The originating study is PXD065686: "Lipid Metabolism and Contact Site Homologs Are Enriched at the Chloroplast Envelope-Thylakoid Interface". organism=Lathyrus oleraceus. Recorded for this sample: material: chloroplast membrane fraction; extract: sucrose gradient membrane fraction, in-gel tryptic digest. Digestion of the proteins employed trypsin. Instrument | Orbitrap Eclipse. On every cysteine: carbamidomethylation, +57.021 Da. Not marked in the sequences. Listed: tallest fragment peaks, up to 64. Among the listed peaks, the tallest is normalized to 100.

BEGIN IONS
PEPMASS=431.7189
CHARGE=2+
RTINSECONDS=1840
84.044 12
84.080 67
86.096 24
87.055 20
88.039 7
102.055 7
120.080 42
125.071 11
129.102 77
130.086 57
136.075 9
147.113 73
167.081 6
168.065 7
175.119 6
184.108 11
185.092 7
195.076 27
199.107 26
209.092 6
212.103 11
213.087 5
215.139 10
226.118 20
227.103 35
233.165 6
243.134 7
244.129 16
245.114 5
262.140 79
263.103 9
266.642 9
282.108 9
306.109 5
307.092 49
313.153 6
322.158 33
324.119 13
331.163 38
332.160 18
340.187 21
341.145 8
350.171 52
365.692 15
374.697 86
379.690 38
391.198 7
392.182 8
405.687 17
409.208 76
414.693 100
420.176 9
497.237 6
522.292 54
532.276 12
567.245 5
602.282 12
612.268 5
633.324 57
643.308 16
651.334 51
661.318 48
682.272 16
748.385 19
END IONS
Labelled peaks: 147.113 -> y1 +K, 262.140 -> y2 +D, 409.208 -> y3 +F, 522.292 -> y4 +L, 651.334 -> y5 +E, 748.385 -> y6 +P, 374.697 -> y6²⁺, 212.103 -> b2 +NP, 341.145 -> b3 +E, 129.102 -> y1-H2O, 130.086 -> y1-NH3, 244.129 -> y2-H2O, 245.114 -> y2-NH3, 391.198 -> y3-H2O, 392.182 -> y3-NH3, 633.324 -> y5-H2O, 365.692 -> y6-H2O²⁺, 195.076 -> b2-NH3, 324.119 -> b3-NH3, 87.055 -> a1, 184.108 -> a2, 313.153 -> a3, 199.107 -> int PE-CO, 209.092 -> int PE-H2O, 215.139 -> int EL-CO, 227.103 -> int PE, 243.134 -> int EL, 263.103 -> int FD, 340.187 -> int PEL, 602.282 -> int PELFD, 84.044 -> imm. E-H2O, 84.080 -> imm. K-NH3, 86.096 -> imm. L/I, 88.039 -> imm. D, 102.055 -> imm. E, 120.080 -> imm. F
Best match: NPELFDK
Estimated confidence: confident, 99%
Formula: C39H59N9O13
Backbone bonds with an ion: 6 of 6
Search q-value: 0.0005
Measured neutral mass: 861.423 Da